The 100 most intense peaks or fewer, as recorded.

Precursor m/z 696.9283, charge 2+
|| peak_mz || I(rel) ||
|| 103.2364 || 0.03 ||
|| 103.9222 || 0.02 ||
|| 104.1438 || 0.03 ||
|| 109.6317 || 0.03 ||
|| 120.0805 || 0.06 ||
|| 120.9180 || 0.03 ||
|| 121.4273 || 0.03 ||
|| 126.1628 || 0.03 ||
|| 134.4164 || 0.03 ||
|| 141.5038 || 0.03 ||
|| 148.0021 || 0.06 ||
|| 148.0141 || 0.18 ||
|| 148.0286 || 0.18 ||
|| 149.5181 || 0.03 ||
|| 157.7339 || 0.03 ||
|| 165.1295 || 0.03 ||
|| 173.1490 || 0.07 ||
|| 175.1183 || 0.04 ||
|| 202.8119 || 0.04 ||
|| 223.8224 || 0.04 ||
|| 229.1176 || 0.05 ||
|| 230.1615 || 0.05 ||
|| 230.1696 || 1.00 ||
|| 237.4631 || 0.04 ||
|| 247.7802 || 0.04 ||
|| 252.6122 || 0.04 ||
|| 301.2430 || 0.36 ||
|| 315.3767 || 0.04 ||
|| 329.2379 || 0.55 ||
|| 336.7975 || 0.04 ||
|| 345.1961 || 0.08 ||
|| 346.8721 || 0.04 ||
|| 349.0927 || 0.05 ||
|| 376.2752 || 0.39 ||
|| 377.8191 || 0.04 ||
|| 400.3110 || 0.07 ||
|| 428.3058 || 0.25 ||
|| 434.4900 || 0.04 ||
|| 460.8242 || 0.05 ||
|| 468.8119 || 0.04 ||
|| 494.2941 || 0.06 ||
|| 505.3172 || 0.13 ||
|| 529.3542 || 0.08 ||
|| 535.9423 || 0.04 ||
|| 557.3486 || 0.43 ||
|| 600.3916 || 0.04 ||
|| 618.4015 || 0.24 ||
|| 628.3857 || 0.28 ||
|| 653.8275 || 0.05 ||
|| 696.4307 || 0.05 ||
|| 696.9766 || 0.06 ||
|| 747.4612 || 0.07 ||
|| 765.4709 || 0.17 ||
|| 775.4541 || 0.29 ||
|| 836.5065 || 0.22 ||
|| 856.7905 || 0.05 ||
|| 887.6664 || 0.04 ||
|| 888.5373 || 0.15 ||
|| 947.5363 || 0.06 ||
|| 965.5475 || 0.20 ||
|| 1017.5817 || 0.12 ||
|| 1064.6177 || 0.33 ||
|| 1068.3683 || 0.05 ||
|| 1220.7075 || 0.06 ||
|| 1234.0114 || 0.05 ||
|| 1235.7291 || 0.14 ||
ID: [+229.1629]-VVEAFLEK[+229.1629] (confidence 99%)
Mods: a TMT 6/10/11-plex tag on the N-terminus and a TMT 6/10/11-plex tag on K8 | Intensity explained: 72% | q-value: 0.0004 | Organism: Mus musculus | Neutral mass: 1391.842 Da | Order taken from the database: none
Ion assignments: 120.0805 = immonium F, 229.1176 = int. VE, 230.1696 = tag ion, 301.2430 = a1, 329.2379 = b1, 376.2752 = y1, 400.3110 = a2, 428.3058 = b2, 505.3172 = y2, 529.3542 = a3, 557.3486 = b3, 600.3916 = y3-H2O, 618.4015 = y3, 628.3857 = b4, 747.4612 = y4-H2O, 765.4709 = y4, 775.4541 = b5, 836.5065 = y5, 888.5373 = b6, 947.5363 = y6-H2O, 965.5475 = y6, 1017.5817 = b7, 1064.6177 = y7

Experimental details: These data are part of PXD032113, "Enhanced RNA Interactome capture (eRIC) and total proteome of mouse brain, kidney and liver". The material is from Mus musculus. Conditions of this sample: strain: C57BL/6J; genotype: wild type. Proteins were subjected to digestion with trypsin. MS used: Orbitrap Fusion Lumos.